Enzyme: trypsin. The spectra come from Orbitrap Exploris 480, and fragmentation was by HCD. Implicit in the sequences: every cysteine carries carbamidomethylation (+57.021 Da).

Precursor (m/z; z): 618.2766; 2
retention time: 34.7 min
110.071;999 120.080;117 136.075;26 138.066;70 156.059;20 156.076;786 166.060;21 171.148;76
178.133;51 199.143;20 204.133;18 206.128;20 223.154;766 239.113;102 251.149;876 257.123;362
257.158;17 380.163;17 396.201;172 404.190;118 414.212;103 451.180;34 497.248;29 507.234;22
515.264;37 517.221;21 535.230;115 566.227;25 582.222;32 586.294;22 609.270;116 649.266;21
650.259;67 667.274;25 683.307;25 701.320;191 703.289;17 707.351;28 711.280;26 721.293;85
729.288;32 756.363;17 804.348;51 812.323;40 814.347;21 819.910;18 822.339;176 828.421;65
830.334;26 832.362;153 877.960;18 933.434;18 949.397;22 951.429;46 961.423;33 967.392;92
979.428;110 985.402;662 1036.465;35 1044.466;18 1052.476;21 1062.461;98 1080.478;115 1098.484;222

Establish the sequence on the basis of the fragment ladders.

For the precursor at m/z 618.2766 in charge state 2+, the neutral mass is 1234.539 Da.

The y-ion series, read from the C-terminus, with a start of 19.018 (water plus a proton):
y1 156.076: +137.058 = H
y2 257.123: +101.047 = T
y3 404.190: +147.067 = F
y4 535.230: +131.040 = M
y5 650.259: +115.029 = D
y6 721.293: +71.034 = A
y7 822.339: +101.046 = T
y8 985.402: +163.063 = Y
y9 1098.484: +113.082 = L/I
Last y ion to whole peptide (MH+): 137.06 = H

b ions, from the N-terminus, starting at a proton (1.007):
b2 251.149: +250.142 = a gap (could be H + L/I, in either order)
b3 414.212: +163.063 = Y
b4 515.264: +101.052 = T
b5 586.294: +71.030 = A
b6 701.320: +115.026 = D
b7 832.362: +131.042 = M
b8 979.428: +147.066 = F
b9 1080.478: +101.050 = T
The gap from the last b ion to the whole peptide (MH+, less water) is 137.06, which corresponds to H

matched_peptide = HLYTADMFTH; calculated_mass = 1234.544 Da. These steps cannot tell L from I.

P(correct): 0.99
Peaks accounted for:
* 110.071 = immonium H
* 120.080 = immonium F
* 136.075 = immonium Y
* 138.066 = y1-H2O
* 156.076 = y1
* 223.154 = a2
* 239.113 = y2-H2O
* 251.149 = b2
* 257.123 = y2
* 380.163 = internal MFT
* 396.201 = b3-H2O
* 404.190 = y3
* 414.212 = b3
* 451.180 = internal YTAD
* 497.248 = b4-H2O
* 515.264 = b4
* 517.221 = y4-H2O
* 535.230 = y4
* 586.294 = b5
* 609.270 = p-H2O++
* 650.259 = y5
* 683.307 = b6-H2O
* 701.320 = b6
* 703.289 = y6-H2O
* 721.293 = y6
* 814.347 = b7-H2O
* 822.339 = y7
* 832.362 = b7
* 951.429 = a8
* 961.423 = b8-H2O
* 967.392 = y8-H2O
* 979.428 = b8
* 985.402 = y8
* 1052.476 = a9
* 1062.461 = b9-H2O
* 1080.478 = b9
* 1098.484 = y9